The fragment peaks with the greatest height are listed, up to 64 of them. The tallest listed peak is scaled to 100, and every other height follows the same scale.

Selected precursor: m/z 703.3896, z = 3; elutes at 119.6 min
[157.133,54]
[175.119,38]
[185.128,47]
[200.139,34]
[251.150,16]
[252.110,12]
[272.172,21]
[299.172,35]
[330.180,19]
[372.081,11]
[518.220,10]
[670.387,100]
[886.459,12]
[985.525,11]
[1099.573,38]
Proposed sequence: LANLFSLLHNVTDPAEVVR (90%)
Modifications: none
Formula: C95H154N26O28
Calculated mass: 2107.1426 Da
Precursor error: +2.1 ppm
Cleavages seen: 7 of 18
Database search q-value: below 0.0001
Measured neutral mass: 2107.147 Da
Residues whose order the peaks leave open: L1-A2, L4-H9, T12-D13, P14-V18
Ions assigned:
ion	m/z
a2	157.133
y1	175.119
b2	185.128
int LH	251.150
int HN	252.110
b3	299.172
y6	670.387
y8	886.459
y9	985.525
y10	1099.573

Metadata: Source organism: Microbacterium sp. LEw-1055. Conditions of this sample: strain: Viu22. The proteins underwent trypsin digestion. Recorded on Q Exactive HF.